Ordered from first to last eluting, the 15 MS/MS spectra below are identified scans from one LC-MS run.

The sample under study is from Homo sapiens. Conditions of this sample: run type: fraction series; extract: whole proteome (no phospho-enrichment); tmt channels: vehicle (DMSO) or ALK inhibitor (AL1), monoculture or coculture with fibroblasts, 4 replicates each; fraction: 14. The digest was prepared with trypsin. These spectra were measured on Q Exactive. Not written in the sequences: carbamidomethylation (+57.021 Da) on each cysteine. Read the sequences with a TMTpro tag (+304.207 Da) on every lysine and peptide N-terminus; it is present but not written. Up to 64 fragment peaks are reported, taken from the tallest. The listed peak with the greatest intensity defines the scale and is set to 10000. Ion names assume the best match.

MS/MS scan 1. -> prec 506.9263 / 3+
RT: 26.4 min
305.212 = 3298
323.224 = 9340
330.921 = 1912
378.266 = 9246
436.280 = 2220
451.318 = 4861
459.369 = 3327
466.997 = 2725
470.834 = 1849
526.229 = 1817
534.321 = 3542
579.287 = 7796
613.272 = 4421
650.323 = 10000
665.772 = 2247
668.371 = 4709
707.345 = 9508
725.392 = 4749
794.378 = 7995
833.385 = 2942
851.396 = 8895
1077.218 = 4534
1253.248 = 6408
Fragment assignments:
305.212	whole tag
451.318	y(1)
579.287	b(3)
650.323	b(4)
668.371	y(3)
707.345	b(5)
725.392	y(4)
794.378	b(6)
833.385	b(7)-18
851.396	b(7)
Sequence: GGCAGSGCGK, probability 0.99
Molecular formula: C48[13C]14H105N15[15N]4O20S2 | Calculated monoisotopic mass: 1517.7576 Da | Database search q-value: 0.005

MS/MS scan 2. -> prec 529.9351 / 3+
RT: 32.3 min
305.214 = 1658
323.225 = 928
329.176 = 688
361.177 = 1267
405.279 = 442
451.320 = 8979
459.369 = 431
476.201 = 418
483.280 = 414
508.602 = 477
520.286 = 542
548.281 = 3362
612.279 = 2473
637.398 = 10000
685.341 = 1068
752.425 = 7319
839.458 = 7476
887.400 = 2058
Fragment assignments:
305.214	whole tag
451.320	y(1)
476.201	b(5)^2+
508.602	prec-64^3+
548.281	b(2)-64
612.279	b(2)
637.398	y(2)
685.341	b(3)-64
752.425	y(3)
839.458	y(4)
887.400	b(5)-64
Sequence: M(+15.99)CHSDWK, probability 0.99
Molecular formula: C56[13C]14H108N14[15N]4O19S2 | Calculated monoisotopic mass: 1586.7831 Da | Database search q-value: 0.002

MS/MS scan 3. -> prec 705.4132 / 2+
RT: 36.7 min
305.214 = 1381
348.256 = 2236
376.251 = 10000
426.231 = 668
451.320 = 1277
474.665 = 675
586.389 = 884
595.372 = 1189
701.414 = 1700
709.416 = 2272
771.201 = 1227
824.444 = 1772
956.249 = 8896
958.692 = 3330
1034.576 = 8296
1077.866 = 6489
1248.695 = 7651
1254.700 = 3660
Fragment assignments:
305.214	whole tag
348.256	a(1)
376.251	b(1)
451.320	y(1)
586.389	b(3)
595.372	y(3)
701.414	b(4)
709.416	y(4)
824.444	y(5)
1034.576	y(7)
Sequence: APIDNGSK, probability 0.99
Molecular formula: C49[13C]14H106N12[15N]4O19 | Calculated monoisotopic mass: 1408.8171 Da | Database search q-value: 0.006

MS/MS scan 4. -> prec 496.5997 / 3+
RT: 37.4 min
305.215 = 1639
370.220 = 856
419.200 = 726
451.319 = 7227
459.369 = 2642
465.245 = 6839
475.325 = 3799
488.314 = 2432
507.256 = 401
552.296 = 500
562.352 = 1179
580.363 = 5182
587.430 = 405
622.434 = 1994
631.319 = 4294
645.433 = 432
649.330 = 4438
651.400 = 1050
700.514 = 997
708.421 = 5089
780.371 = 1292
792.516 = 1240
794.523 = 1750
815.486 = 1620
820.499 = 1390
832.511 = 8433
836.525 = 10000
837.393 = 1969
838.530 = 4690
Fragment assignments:
305.215	whole tag
451.319	y(1)
465.245	b(1)
562.352	y(2)-18
580.363	y(2)
631.319	b(3)-18
649.330	b(3)
651.400	y(3)
708.421	y(4)
780.371	b(4)
837.393	b(5)
Sequence: CPSMGAEK, probability 0.99
Molecular formula: C50[13C]14H108N12[15N]4O19S2 | Calculated monoisotopic mass: 1486.7769 Da | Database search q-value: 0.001

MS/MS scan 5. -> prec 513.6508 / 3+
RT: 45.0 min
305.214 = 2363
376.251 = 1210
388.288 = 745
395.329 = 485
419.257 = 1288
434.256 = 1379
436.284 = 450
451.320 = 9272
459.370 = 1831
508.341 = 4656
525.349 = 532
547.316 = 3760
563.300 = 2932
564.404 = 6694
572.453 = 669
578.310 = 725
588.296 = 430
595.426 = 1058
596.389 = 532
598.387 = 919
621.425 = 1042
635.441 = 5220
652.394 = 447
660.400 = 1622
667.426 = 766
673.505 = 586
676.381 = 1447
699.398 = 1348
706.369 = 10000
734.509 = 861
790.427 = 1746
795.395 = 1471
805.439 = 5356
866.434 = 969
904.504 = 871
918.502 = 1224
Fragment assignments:
305.214	whole tag
434.256	b(1)
451.320	y(1)
564.404	y(2)
578.310	b(3)
635.441	y(3)
706.369	b(4)
734.509	y(4)
805.439	b(5)
904.504	b(6)
Sequence: ESGQVVAIK, probability 0.99
Molecular formula: C56[13C]14H121N13[15N]4O20 | Calculated monoisotopic mass: 1537.9325 Da | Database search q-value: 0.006

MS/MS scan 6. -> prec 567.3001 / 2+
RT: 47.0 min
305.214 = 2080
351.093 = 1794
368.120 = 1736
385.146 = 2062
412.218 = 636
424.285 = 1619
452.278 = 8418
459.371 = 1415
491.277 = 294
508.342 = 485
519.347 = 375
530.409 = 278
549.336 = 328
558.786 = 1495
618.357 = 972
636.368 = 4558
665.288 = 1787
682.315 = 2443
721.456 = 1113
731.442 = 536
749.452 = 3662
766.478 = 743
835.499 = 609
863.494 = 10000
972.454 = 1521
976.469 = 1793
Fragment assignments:
305.214	whole tag
368.120	y(3)-17
385.146	y(3)
412.218	internal PSIN
424.285	a(1)
452.278	b(1)
549.336	b(2)
558.786	prec-17^2+
618.357	b(3)-18
636.368	b(3)
665.288	y(6)-17
682.315	y(6)
721.456	a(4)
731.442	b(4)-18
749.452	b(4)
835.499	a(5)
863.494	b(5)
Sequence: FPSINHD, probability 0.95
Molecular formula: C45[13C]7H77N11[15N]2O15 | Calculated monoisotopic mass: 1132.5838 Da | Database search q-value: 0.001

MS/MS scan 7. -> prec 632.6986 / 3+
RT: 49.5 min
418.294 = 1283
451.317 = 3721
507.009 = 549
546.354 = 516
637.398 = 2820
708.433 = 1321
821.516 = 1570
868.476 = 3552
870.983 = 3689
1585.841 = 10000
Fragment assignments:
418.294	b(1)
451.317	y(1)
546.354	b(2)
637.398	y(2)
708.433	y(3)
821.516	y(4)
Sequence: IQERDELAWK, probability 0.99
Molecular formula: C73[13C]14H140N18[15N]4O24 | Calculated monoisotopic mass: 1895.0762 Da | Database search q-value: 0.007

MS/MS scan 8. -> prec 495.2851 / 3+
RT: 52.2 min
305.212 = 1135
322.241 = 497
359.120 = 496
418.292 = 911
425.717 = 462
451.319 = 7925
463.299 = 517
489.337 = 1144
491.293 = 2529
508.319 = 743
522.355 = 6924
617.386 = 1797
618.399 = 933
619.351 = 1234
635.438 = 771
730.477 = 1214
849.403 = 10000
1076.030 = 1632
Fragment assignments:
305.212	whole tag
359.120	internal QDD
451.319	y(1)
463.299	a(1)
491.293	b(1)
522.355	y(2)
619.351	b(2)
635.438	y(3)
849.403	b(4)
Sequence: WQDDLAK, probability 0.98
Molecular formula: C55[13C]14H108N12[15N]4O19 | Calculated monoisotopic mass: 1482.8328 Da | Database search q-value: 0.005

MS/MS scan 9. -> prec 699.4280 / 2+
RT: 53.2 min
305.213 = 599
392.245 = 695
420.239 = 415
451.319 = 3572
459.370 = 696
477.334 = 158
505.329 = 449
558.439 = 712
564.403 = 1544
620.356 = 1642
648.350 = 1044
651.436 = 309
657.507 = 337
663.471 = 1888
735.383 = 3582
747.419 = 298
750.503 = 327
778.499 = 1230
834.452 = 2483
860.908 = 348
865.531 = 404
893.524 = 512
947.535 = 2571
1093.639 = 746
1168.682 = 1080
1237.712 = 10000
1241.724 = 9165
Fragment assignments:
305.213	whole tag
392.245	b(1)
451.319	y(1)
477.334	a(2)
505.329	b(2)
564.403	y(2)
620.356	b(3)
663.471	y(3)
735.383	b(4)
778.499	y(4)
834.452	b(5)
893.524	y(5)
947.535	b(6)
Sequence: SLDDVIK, probability 0.90 or TVDDVIK, probability 0.05
Different peptides fit this precursor.
Molecular formula: C50[13C]14H110N10[15N]4O19 | Calculated monoisotopic mass: 1396.8423 Da | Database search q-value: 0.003

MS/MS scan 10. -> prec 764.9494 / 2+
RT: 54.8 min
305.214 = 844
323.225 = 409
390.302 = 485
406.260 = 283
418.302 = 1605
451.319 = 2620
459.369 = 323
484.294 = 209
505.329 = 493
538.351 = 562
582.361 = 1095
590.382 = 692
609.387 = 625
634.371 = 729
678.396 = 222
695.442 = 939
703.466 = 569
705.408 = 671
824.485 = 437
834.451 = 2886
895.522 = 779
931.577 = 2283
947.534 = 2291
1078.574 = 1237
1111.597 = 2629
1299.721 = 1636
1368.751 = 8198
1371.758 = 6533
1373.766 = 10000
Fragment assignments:
305.214	whole tag
390.302	a(1)
418.302	b(1)
451.319	y(1)
505.329	b(2)
582.361	y(2)
634.371	b(3)
695.442	y(3)
705.408	b(4)
824.485	y(4)
834.451	b(5)
895.522	y(5)
947.534	b(6)
1078.574	b(7)
1111.597	y(7)
Sequence: LSEAELMK, probability 0.99
Molecular formula: C55[13C]14H119N11[15N]4O20S | Calculated monoisotopic mass: 1527.8828 Da | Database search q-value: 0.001

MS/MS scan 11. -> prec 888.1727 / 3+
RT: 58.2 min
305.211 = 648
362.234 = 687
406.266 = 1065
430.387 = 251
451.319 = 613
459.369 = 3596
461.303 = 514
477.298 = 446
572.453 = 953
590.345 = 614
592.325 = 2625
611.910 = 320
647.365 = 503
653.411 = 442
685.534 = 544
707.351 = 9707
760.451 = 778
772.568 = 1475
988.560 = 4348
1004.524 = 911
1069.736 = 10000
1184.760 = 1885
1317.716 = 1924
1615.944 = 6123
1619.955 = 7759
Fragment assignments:
305.211	whole tag
362.234	b(1)
451.319	y(1)
461.303	b(2)
590.345	b(3)
647.365	b(4)
653.411	y(3)
760.451	b(5)
988.560	b(7)
Sequence: GVEGLIDIENPNRVAQTTK, probability 0.90
Molecular formula: C103[13C]14H198N28[15N]4O37 | Calculated monoisotopic mass: 2661.4947 Da | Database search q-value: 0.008

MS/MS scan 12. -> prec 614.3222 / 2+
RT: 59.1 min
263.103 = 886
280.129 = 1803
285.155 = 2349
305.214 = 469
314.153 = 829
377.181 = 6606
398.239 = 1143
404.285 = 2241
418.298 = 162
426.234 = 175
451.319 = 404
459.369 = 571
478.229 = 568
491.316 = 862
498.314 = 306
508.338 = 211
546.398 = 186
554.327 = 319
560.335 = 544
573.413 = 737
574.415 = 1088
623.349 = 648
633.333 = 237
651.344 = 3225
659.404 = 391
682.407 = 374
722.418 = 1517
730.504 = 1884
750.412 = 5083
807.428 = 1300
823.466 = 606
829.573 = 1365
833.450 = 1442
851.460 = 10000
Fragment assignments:
263.103	y(2)-17
280.129	y(2)
305.214	whole tag
377.181	y(3)
404.285	b(1)
478.229	y(4)
491.316	b(2)
623.349	a(3)
633.333	b(3)-18
651.344	b(3)
722.418	a(4)
750.412	b(4)
823.466	a(5)
833.450	b(5)-18
851.460	b(5)
Sequence: VSCVTPNF, probability 0.99
Molecular formula: C48[13C]7H87N11[15N]2O16S | Calculated monoisotopic mass: 1226.6290 Da | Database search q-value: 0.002

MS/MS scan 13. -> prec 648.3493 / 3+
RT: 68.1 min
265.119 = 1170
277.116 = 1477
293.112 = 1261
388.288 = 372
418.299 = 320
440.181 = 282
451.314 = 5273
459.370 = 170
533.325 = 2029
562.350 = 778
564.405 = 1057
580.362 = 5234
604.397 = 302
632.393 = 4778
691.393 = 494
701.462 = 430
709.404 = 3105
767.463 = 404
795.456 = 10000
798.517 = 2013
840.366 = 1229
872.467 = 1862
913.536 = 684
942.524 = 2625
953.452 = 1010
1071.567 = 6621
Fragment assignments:
265.119	internal EY-28
277.116	internal FE
293.112	internal EY
418.299	b(1)
440.181	internal YFE
533.325	b(2)
562.350	y(2)-18
580.362	y(2)
604.397	a(3)
632.393	b(3)
691.393	y(3)-18
709.404	y(3)
767.463	a(4)
795.456	b(4)
872.467	y(4)
942.524	b(5)
1071.567	b(6)
Sequence: LDVYFEYEEK, probability 0.99
Molecular formula: C79[13C]14H137N13[15N]4O27 | Calculated monoisotopic mass: 1942.0221 Da | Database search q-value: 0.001

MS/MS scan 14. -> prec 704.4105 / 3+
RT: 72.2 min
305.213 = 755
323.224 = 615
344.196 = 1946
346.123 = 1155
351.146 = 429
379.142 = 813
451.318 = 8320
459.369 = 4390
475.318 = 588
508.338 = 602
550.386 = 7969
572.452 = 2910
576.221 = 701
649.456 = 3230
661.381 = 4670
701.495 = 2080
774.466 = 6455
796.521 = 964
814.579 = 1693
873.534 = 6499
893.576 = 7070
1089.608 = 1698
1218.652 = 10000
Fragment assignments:
305.213	whole tag
344.196	internal PFV
346.123	internal SEE
451.318	y(1)
475.318	b(2)
550.386	y(2)
649.456	y(3)
661.381	b(4)
774.466	b(5)
796.521	y(4)
873.534	b(6)
893.576	y(5)
1089.608	b(8)
1218.652	b(9)
Sequence: GIGELVSEEPFVVK, probability 0.99
Molecular formula: C85[13C]14H161N17[15N]4O28 | Calculated monoisotopic mass: 2110.2171 Da | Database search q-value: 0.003

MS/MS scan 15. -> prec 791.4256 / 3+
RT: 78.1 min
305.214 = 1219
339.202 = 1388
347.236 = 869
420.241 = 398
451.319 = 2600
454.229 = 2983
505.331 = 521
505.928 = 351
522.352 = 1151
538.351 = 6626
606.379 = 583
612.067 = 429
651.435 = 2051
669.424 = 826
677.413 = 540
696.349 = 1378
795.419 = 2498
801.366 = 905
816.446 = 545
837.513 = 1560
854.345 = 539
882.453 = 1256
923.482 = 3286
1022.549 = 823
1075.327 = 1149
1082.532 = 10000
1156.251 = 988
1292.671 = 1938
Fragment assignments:
305.214	whole tag
339.202	internal PIQ
420.241	b(1)
451.319	y(1)
454.229	internal PIQD
538.351	y(2)
651.435	y(3)
696.349	b(3)
795.419	b(4)
837.513	y(4)
882.453	b(5)
1082.532	b(7)
1292.671	b(9)
Sequence: DFEVSAEPIQDWLSK, probability 0.99
Molecular formula: C96[13C]14H168N20[15N]4O33 | Calculated monoisotopic mass: 2371.2557 Da | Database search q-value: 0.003